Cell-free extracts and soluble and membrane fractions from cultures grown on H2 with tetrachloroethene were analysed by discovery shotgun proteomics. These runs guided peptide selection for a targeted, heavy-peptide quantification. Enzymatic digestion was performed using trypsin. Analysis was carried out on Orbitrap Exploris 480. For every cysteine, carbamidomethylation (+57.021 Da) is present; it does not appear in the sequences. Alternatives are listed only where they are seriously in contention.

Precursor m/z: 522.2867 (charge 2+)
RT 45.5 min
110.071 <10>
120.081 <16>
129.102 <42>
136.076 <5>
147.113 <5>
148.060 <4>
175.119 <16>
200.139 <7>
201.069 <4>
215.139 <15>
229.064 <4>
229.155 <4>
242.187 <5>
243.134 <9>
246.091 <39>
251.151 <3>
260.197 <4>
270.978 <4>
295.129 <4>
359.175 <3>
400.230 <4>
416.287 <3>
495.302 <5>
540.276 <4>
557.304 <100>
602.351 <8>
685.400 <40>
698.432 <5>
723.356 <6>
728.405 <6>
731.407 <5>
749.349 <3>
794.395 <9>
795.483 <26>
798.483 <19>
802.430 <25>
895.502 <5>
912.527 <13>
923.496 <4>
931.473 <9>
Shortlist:
1) MNIKPLGDR 99%
Modifications: none | Chemical formula: C44H78N14O13S | Monoisotopic mass: 1042.5593 Da | Matched intensity: 49% | Backbone bonds with an ion: 5 of 8 | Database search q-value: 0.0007 | Observed mass: 1042.559 Da | Stretches of unproven order: P5-D8
Peak identities: 175.119 (y1); 557.304 (y5); 685.400 (y6); 798.483 (y7); 912.527 (y8); 246.091 (b2); 359.175 (b3); 540.276 (y5-NH3); 895.502 (y8-NH3); 229.064 (b2-NH3); 242.187 (internal-IK)